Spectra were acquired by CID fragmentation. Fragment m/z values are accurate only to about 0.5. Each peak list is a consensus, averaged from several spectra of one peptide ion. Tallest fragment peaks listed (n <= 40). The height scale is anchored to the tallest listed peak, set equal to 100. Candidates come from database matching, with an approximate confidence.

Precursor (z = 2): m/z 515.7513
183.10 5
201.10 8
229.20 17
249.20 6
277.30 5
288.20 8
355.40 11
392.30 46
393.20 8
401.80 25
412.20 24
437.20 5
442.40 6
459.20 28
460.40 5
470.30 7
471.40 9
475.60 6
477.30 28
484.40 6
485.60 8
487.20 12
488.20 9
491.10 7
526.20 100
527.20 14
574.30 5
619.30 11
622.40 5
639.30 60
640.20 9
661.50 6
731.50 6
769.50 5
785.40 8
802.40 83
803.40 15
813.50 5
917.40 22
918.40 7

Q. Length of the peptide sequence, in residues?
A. Length: 9 residues.

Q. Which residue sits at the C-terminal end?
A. A, that is, alanine.

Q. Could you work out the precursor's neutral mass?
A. The m/z less the proton mass (1.00728), all multiplied by 2, is 1029.488 Da.

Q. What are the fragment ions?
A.
ion	m/z
y4+	412.20
y5+	526.20
y6+	639.30
y7+	802.40
y7++	401.80
y8+	917.40
y8++	459.20
b2+	229.20
b3+	392.30
b5+	619.30
b7+	813.50
b8++	471.40
y6-NH3+	622.40
b4-H2O+	487.20
a4+	477.30
a2+ or y2-NH3+	201.10
y7-NH3+ or a7+	785.40
b3+ M+1	393.20
y5+ M+1	527.20
y6+ M+1	640.20
y7+ M+1	803.40
y8+ M+1	918.40

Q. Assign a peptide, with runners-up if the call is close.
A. IDYINGHQA - secure, 99%

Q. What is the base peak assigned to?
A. m/z 526.20 = y5+; the last 5 residues (NGHQA), charge 1+.

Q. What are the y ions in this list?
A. y4, y5, y6, y7 and y8.